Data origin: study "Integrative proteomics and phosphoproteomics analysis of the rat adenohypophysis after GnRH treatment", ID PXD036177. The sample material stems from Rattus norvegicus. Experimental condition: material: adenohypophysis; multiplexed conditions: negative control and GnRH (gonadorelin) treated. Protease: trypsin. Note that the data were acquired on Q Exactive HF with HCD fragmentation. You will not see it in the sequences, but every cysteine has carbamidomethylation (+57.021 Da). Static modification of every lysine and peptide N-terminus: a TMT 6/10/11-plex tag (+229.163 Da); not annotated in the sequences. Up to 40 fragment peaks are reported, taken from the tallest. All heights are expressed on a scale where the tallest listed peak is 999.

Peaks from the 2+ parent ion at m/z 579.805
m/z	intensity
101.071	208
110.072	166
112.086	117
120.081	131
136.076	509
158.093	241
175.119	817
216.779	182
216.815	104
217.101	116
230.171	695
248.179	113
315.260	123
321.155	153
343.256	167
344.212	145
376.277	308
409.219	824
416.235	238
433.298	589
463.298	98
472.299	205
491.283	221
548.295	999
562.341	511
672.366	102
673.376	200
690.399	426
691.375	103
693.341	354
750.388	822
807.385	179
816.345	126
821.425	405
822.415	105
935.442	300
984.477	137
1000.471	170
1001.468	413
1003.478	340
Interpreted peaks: y1 +R at 175.119, y3 +AY at 409.219, y6 +EYD at 816.345, b1 +L at 343.256, b2 +E at 472.299, b4 +YD at 750.388, b5 +A at 821.425, b6 +Y at 984.477, y1-NH3 at 158.093, y2-NH3 at 321.155, a1 at 315.260, imm(R-NH3) at 112.086, imm(Y) at 136.076, whole tag at 230.171
Rank 1: LEYDAYR - low; or IEYDAYR - very low
I/L variants: identical fragment masses.